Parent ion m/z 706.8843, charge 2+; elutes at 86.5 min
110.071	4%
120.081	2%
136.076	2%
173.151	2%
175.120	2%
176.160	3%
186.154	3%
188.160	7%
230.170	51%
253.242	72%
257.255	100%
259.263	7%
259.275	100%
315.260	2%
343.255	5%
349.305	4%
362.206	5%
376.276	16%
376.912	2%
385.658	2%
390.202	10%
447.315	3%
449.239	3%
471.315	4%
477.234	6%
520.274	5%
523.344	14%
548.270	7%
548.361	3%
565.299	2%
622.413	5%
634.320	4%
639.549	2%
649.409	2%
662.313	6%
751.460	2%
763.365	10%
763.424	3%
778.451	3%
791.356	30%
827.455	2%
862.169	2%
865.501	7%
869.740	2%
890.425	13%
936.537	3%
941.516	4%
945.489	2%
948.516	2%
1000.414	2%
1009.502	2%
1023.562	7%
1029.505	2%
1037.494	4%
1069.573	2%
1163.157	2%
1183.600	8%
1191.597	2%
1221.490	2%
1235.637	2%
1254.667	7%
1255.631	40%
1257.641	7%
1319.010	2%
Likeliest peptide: [TMT6plex]-C[Carbamidomethyl]SANEVFK[TMT6plex], secure, 99%
Molecular formula: C56[13C]8H103N13[15N]2O18S
Calculated monoisotopic mass: 1411.7535 Da
Bond coverage: 7 of 7
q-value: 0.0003
From protein: Uncharacterized protein (MGAL_10B087800, A0A8B6HRU8)
Protein's organism: Mytilus galloprovincialis
Stretches of unproven order: none
Peaks accounted for: {"120.08": "imm(F)", "230.17": "whole tag", "362.21": "a1", "376.28": "y1", "390.20": "b1", "449.24": "a2", "477.23": "b2", "520.27": "a3", "523.34": "y2", "548.27": "b3", "622.41": "y3", "634.32": "a4", "662.31": "b4", "751.46": "y4", "763.37": "a5", "791.36": "b5", "865.50": "y5", "890.43": "b6", "936.54": "y6", "1009.50": "a7", "1023.56": "y7", "1037.49": "b7"}

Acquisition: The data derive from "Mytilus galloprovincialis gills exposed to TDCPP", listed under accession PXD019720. The analysed material came from Mytilus galloprovincialis. The sample: run type: fraction series; material: gills; mixed conditions: control, solvent control (acetone) and TDCPP 10 µg/L at 7 and 28 days; extract: high pH reversed-phase peptide fraction; fraction: fraction 4. Protease for the digest: trypsin. Data acquired on LTQ Orbitrap Elite.